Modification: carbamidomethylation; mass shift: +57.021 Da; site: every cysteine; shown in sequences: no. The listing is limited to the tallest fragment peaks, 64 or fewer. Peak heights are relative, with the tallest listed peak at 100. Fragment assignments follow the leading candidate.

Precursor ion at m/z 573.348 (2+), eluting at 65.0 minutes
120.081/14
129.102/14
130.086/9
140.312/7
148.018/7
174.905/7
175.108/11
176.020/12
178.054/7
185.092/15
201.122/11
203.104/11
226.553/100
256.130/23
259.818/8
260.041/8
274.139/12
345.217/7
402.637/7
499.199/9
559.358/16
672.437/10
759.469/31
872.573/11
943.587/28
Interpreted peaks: 559.358 is y5 | 672.437 is y6 +I | 759.469 is y7 +S | 872.573 is y8 +I | 943.587 is y9 +A | 203.104 is b2 +TT | 274.139 is b3 +A | 185.092 is b2-H2O | 256.130 is b3-H2O | 175.108 is a2 | 201.122 is int. IS
Candidate: TTAISITIAVR (0.99)
Modified residues: none | Elemental formula: C50H92N14O16 | Intensity explained: 45%

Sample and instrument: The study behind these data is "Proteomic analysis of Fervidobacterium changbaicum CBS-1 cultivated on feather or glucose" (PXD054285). The sample under study is from Fervidobacterium changbaicum. The digest was prepared with trypsin. Instrument: Orbitrap Exploris 480.